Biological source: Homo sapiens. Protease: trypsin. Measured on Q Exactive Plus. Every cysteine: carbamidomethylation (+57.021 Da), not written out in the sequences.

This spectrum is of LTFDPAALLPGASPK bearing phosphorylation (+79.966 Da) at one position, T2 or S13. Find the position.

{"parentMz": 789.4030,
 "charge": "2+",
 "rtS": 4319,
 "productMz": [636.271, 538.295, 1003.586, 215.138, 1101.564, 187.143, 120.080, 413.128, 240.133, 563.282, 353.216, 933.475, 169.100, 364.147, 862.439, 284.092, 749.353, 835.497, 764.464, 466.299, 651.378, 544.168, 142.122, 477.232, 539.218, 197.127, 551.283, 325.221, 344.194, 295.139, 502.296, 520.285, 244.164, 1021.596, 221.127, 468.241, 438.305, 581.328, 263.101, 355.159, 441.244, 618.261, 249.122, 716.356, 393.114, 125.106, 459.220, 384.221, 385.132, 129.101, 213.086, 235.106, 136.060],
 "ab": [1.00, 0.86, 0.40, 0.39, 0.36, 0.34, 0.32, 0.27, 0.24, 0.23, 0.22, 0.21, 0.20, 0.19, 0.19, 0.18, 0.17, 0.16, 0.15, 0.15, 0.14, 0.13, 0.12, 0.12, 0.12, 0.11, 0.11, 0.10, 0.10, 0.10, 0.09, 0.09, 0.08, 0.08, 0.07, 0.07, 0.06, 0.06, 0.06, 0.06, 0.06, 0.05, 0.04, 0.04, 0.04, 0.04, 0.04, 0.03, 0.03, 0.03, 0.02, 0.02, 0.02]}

Result: site S13, LTFDPAALLPGAS[Phospho]PK. The site that agrees with b(2) at 215.138, y(6) at 636.271 and y(11) at 1101.564 is S13 and not T2.

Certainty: 0.99
Peak annotations: {"636.271": "y(6)", "538.295": "y(6)-H3PO4", "1003.586": "y(11)-H3PO4", "215.138": "b(2)", "1101.564": "y(11)", "187.143": "a(2)", "120.080": "F immonium", "240.133": "int. PAA", "353.216": "int. PAAL", "933.475": "y(9)", "364.147": "int. TFD", "862.439": "y(8)", "749.353": "y(7)", "835.497": "y(9)-H3PO4", "764.464": "y(8)-H3PO4", "466.299": "int. PAALL", "651.378": "y(7)-H3PO4", "477.232": "b(4)", "539.218": "y(5)", "197.127": "b(2)-H2O", "551.283": "y(11) 2+", "344.194": "b(3)-H2O", "502.296": "y(11)-H3PO4 2+", "244.164": "y(2)", "221.127": "int. TF-CO", "263.101": "int. FD", "355.159": "int. DPAA", "441.244": "y(5)-H3PO4", "618.261": "y(6)-H2O", "249.122": "int. TF", "716.356": "b(7)", "393.114": "int. PGAS[Phospho]", "459.220": "b(4)-H2O", "384.221": "y(4)-H3PO4", "129.101": "y(1)-H2O", "213.086": "int. DP", "235.106": "int. FD-CO"}